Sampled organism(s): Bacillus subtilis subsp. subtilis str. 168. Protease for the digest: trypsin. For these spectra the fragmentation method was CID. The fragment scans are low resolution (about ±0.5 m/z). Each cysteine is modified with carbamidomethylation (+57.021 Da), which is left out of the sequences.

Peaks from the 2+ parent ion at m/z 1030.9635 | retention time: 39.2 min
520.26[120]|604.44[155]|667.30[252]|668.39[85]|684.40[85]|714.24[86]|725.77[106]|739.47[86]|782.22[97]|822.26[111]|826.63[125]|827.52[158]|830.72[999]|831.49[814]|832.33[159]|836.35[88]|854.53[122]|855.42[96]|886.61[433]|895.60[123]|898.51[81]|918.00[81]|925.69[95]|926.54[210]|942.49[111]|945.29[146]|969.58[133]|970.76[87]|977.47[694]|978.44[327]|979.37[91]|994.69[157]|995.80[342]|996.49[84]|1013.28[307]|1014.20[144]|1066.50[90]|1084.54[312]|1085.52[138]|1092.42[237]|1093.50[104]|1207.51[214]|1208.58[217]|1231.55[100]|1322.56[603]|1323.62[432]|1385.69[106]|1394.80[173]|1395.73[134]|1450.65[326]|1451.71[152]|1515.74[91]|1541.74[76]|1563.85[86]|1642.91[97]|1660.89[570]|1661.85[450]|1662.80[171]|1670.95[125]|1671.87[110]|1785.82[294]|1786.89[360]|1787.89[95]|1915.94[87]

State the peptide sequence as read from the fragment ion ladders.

The precursor, m/z 1030.9635 with charge state 2+, has neutral mass 2059.912 Da.

y ions, from the C-terminus, starting at water plus a proton (19.018):
y? 520.26: +501.24 = a gap that this step does not resolve
y? 667.30: +147.04 = F
y? 977.47: +310.17 = a gap consistent with F + Y, or M(+15.99) + Y
y? 1092.42: +114.95 = D
y? 1207.51: +115.09 = D
y? 1322.56: +115.05 = D
y? 1450.65: +128.09 = K/Q
y? 1563.85: +113.20 = L/I
y? 1660.89: +97.04 = P
The whole peptide (MH+) lies 400.03 above the last y ion, matching a gap that this step does not resolve

From a start of one proton (1.007), the b ions read from the N-terminal end:
b? 739.47: +738.46 = a gap that this step does not resolve
b? 854.53: +115.06 = D
b? 969.58: +115.05 = D
b? 1084.54: +114.96 = D
b? 1231.55: +147.01 = F
b? 1394.80: +163.25 = Y
b? 1541.74: +146.94 = F
b? 1670.95: +129.21 = E
b? 1785.82: +114.87 = D
Remaining mass between the last b ion and MH+ - H2O: 257.09 = a gap consistent with A + W, or C(+57.02) + P, or E + K/Q, or R + T

What the steps support is <gap 400.03>PL(K/Q)DDDFYFED<gap 257.09>; they leave the rest open. I and L are not distinguished.

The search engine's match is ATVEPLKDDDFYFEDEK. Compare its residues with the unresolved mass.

Gap 400.03 -> ATVE (400.196)
Gap 257.09 -> EK (257.138)
Peptide mass: 2059.926 Da (calculated).

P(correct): 0.90
Peaks accounted for: 520.26 y4, 667.30 y5, 977.47 y7, 1092.42 y8, 1207.51 y9, 604.44 y9++, 1322.56 y10, 1450.65 y11, 725.77 y11++, 1563.85 y12, 1660.89 y13, 830.72 y13++, 895.60 y14++, 995.80 y16++, 739.47 b7, 854.53 b8, 969.58 b9, 1084.54 b10, 1231.55 b11, 1394.80 b12, 1541.74 b13, 1670.95 b14, 1785.82 b15, 886.61 y14-H2O++, 1066.50 b10-H2O, 668.39 y5 isotope, 970.76 b9 isotope, 978.44 y7 isotope, 1085.52 b10 isotope, 1093.50 y8 isotope, 1323.62 y10 isotope, 1395.73 b12 isotope, 1451.71 y11 isotope, 1661.85 y13 isotope, 1671.87 b14 isotope, 1786.89 b15 isotope